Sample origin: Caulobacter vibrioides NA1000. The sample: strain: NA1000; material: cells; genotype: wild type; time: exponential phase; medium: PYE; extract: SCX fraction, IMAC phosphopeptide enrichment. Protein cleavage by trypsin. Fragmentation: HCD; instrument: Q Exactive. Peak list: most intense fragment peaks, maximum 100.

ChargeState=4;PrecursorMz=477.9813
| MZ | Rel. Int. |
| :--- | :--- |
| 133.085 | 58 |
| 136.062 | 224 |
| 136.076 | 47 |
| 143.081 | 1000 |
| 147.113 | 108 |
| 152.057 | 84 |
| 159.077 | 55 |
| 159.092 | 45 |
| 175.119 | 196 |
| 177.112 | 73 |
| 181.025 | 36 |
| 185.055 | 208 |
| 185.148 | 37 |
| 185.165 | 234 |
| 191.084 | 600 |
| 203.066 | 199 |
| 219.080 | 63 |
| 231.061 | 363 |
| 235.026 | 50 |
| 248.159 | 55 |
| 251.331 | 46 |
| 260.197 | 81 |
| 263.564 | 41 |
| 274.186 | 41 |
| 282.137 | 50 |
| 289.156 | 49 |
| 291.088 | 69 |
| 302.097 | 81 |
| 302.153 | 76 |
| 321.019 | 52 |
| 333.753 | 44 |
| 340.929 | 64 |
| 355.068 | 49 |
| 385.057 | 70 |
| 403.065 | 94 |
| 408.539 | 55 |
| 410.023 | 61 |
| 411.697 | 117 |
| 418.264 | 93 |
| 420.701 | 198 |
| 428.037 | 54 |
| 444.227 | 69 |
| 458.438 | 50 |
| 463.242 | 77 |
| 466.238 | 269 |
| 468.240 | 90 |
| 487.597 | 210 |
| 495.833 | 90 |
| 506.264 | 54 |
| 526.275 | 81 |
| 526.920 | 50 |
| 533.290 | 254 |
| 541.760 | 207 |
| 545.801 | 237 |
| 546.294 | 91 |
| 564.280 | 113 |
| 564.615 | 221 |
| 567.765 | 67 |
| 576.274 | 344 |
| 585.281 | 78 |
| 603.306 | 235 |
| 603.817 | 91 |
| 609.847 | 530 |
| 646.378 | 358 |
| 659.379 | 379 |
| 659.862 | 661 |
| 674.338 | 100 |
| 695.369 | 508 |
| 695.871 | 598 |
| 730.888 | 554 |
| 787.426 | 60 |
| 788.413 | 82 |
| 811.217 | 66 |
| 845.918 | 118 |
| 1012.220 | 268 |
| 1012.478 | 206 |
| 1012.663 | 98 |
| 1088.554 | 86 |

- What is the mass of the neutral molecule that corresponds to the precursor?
  Mass (neutral) 1907.896 Da, computed as (m/z − 1.00728) × 4.

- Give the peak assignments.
  136.076: Imm-Y, 175.119: y1, 191.084: a2, 219.080: b2, 302.097: int. DDA, 302.153: y4++, 466.238: y3, 487.597: y12+++, 545.801: y8++, 564.280: y14+++, 564.615: y14+++ isotope, 603.306: y4, 659.862: y10++, 674.338: y5, 695.369: y11++, 695.871: y11++ isotope, 730.888: y12++, 787.426: y6, 788.413: y13++, 845.918: y14++

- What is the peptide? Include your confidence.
  1) SMDDAALDRFLAHYQR (prob. 99%)

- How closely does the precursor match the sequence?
  The m/z calculates to 477.9810, so the error is +0.7 ppm.